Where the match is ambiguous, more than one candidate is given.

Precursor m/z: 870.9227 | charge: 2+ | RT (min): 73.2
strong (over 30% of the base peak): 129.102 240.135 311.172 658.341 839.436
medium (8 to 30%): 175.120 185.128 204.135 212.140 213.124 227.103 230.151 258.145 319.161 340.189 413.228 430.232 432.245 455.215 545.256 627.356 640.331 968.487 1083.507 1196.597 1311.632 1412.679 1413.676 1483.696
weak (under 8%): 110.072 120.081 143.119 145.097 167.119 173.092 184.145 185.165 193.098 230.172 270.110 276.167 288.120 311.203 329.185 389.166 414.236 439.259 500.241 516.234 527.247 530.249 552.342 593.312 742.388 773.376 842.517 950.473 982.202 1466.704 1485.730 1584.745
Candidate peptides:
  (cam)-VTATDLDEPDTLHTR, 90%
Formula: C72H117N21O29; Theoretical neutral mass: 1739.8326 Da; Bond coverage: 13 of 14; From protein: Desmocollin-1 (DSC1, Q08554); Residues: 264-278; Protein's organism: Homo sapiens; Order taken from the database: T11-L12
Fragment annotation: [(129.10, "a1"), (658.34, "b6"), (240.14, "b2-H2O"), (839.44, "y7"), (311.17, "b3-H2O"), (258.15, "b2"), (230.15, "a2"), (1083.51, "y9"), (1483.70, "y13"), (227.10, "int(EP)"), (455.22, "int(LDEP)"), (968.49, "y8"), (545.26, "b5"), (1413.68, "y12 M+1"), (1412.68, "y12"), (1196.60, "y10"), (627.36, "y5"), (413.23, "y3"), (1311.63, "y11"), (640.33, "b6-H2O"), (430.23, "b4"), (175.12, "y1"), (329.19, "b3"), (276.17, "y2"), (527.25, "b5-H2O"), (1584.75, "y14"), (389.17, "int(TATD)"), (742.39, "y6"), (173.09, "int(TA)"), (950.47, "y8-H2O"), (1466.70, "y13-NH3"), (773.38, "b7"), (270.11, "int(ATD-H2O)"), (288.12, "int(ATD)"), (110.07, "immonium H"), (145.10, "int(TA-CO)")]

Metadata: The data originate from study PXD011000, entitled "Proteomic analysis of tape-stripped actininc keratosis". The sample was taken from Homo sapiens. Conditions of this sample: material: skin stratum corneum (tape strip); clinical group: normal skin. The peptides come from proteins digested with trypsin. MS instrument: Q Exactive | fragmentation: HCD.